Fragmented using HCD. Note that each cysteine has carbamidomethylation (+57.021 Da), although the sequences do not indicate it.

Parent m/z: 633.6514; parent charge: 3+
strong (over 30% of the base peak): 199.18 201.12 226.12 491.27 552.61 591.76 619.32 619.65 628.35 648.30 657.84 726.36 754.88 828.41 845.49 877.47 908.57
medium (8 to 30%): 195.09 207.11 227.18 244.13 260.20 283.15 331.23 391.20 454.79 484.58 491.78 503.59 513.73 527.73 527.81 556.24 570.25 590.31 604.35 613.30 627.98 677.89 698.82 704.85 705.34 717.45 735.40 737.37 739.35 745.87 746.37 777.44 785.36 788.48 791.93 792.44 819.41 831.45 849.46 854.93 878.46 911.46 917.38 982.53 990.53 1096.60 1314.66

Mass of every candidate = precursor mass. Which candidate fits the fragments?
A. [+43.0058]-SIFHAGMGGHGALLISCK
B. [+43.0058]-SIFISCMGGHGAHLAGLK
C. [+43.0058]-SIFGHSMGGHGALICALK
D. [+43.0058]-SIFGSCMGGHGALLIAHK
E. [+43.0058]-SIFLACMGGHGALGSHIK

C: [+43.0058]-SIFGHSMGGHGALICALK. Ion types: b and y; matched: 4 for A, 5 for B, 21 for C, 5 for D and 5 for E.

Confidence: 99%
Assignments: internal GH 195.09, internal LI-CO 199.18, b2-H2O 226.12, internal LI 227.18, b2 244.13, y2 260.20, y3 331.23, b3 391.20, y4 491.27, y9²⁺ 491.78, y15³⁺ 503.59, b10²⁺ 527.73, y16³⁺ 552.61, b11²⁺ 556.24, b12²⁺ 591.76, y5 604.35, precursor-NH3³⁺ 627.98, b13²⁺ 648.30, y13²⁺ 657.84, b14²⁺ 704.85, y14²⁺ 726.36, y15-H2O²⁺ 745.87, y15-NH3²⁺ 746.37, y15²⁺ 754.88, y7 788.48, y16-H2O²⁺ 819.41, y16²⁺ 828.41, y8 845.49, b9 917.38, y11 1096.60, y13 1314.66